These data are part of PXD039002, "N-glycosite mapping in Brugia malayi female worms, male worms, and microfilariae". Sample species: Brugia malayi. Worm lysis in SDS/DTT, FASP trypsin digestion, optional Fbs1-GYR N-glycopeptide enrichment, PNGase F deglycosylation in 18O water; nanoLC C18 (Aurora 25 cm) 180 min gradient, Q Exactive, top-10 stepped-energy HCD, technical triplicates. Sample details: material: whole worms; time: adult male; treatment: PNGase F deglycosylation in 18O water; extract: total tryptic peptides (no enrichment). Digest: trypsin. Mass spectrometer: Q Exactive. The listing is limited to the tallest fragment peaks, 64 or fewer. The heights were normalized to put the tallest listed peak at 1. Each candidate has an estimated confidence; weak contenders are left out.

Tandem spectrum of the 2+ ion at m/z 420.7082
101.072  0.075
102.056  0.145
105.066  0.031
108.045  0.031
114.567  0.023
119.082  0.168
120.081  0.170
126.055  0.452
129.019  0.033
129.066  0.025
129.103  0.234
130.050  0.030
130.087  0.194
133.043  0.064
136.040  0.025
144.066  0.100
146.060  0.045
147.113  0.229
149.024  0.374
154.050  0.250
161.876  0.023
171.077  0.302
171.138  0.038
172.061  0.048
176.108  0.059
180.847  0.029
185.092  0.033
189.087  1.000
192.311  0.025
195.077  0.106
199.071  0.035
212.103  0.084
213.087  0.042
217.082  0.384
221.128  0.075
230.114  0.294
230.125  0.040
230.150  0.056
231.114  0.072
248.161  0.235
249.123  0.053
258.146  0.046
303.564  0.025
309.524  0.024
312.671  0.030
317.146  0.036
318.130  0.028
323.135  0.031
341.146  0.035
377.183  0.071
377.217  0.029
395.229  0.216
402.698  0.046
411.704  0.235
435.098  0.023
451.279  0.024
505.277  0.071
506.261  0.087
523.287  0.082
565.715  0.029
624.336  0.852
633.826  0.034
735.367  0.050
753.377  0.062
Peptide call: SETQFTK (very high)
Modified residues: none; Molecular formula: C36H57N9O14; Error: -0.8 ppm; Backbone bonds with an ion: 6 of 6; Residues the ladder does not order: none
Annotation:
- imm. Q, 101.072
- imm. E, 102.056
- imm. F, 120.081
- y(1)-18, 129.103
- y(1)-17, 130.087
- y(1), 147.113
- a(2), 189.087
- b(2)-18, 199.071
- int. TQ-18, 212.103
- b(2), 217.082
- int. FT-28, 221.128
- int. TQ, 230.114
- y(2)-18, 230.150
- int. FT-18, 231.114
- y(2), 248.161
- int. FT, 249.123
- y(5)^2+, 312.671
- b(3), 318.130
- int. TQF, 377.183
- y(3)-18, 377.217
- y(3), 395.229
- parent-18^2+, 411.704
- y(4)-18, 505.277
- y(4)-17, 506.261
- y(4), 523.287
- y(5), 624.336
- y(6)-18, 735.367
- y(6), 753.377